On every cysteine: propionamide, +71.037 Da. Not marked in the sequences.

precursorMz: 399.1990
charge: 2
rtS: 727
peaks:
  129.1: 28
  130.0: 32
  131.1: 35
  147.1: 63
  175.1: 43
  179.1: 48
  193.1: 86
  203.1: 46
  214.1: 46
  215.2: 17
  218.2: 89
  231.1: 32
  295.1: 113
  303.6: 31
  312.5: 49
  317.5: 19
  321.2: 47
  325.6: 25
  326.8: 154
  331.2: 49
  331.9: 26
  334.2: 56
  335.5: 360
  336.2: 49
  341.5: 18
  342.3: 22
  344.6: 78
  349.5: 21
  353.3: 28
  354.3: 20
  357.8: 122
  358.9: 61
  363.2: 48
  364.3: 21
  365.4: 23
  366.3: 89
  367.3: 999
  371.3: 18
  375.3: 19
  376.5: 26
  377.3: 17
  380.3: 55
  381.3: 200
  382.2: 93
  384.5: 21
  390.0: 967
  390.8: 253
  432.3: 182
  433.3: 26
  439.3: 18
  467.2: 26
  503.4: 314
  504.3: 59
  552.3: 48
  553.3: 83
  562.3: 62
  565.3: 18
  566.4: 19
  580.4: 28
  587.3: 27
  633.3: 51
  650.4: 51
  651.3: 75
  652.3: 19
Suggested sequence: M[+15.9949]M[+15.9949]ATIAK
Chance of being right: 0.99
PTMs: oxidation on M1 and oxidation on M2
Intensity explained: 38%
Bonds covered: 6 of 6
Species: Clostridioides difficile
Assignments:
129.1,y(1)-H2O
147.1,y(1)
218.2,y(2)
295.1,b(2)
366.3,b(3)
390.0,parent-H2O(2+)
432.3,y(4)
433.3,y(4) M+1
467.2,b(4)
503.4,y(5)
504.3,y(5) M+1
552.3,a(5)
562.3,b(5)-H2O
580.4,b(5)
650.4,y(6)
651.3,b(6)
652.3,b(6) M+1

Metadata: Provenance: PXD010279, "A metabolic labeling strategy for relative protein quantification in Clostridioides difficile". The sample under study is from Clostridioides difficile 630. Proteins were subjected to digestion with trypsin. MS instrument: LTQ Orbitrap Velos | fragmentation: CID. MS2 resolution: low (0.5 m/z tolerance).